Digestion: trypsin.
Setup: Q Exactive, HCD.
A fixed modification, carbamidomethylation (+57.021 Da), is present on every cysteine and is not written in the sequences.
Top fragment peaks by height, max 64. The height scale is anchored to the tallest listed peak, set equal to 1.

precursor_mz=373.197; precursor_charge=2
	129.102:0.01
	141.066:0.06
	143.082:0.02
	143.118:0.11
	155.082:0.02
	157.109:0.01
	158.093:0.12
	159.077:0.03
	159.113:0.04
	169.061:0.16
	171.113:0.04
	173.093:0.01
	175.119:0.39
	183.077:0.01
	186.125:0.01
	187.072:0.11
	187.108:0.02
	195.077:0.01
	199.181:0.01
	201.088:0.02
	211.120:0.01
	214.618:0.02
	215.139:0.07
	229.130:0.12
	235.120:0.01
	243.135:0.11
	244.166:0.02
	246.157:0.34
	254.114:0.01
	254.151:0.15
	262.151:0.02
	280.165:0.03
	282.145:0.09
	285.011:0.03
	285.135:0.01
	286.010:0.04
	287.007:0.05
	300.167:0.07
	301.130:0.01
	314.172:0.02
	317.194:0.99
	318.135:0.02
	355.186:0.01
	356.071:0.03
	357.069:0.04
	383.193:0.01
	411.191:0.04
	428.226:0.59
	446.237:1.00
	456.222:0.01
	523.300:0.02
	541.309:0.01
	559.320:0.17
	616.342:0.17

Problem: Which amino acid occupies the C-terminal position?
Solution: It is arginine (R).

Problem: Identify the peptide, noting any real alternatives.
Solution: EGLEAAR
Probability correct: 99%

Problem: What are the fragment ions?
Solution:
  175.119 y1 +R
  246.157 y2 +A
  317.194 y3 +A
  446.237 y4 +E
  559.320 y5 +L
  280.165 y5(2+)
  616.342 y6 +G
  187.072 b2 +EG
  157.109 y1-18
  158.093 y1-17
  229.130 y2-17
  300.167 y3-17
  428.226 y4-18
  214.618 y4-18(2+)
  541.309 y5-18
  169.061 b2-18
  282.145 b3-18
  411.191 b4-18
  159.077 a2
  143.082 internal AA
  143.118 internal GL-28
  171.113 internal GL
  173.093 internal EA-28
  183.077 internal EA-18
  201.088 internal EA
  215.139 internal LE-28
  243.135 internal LE
  314.172 internal LEA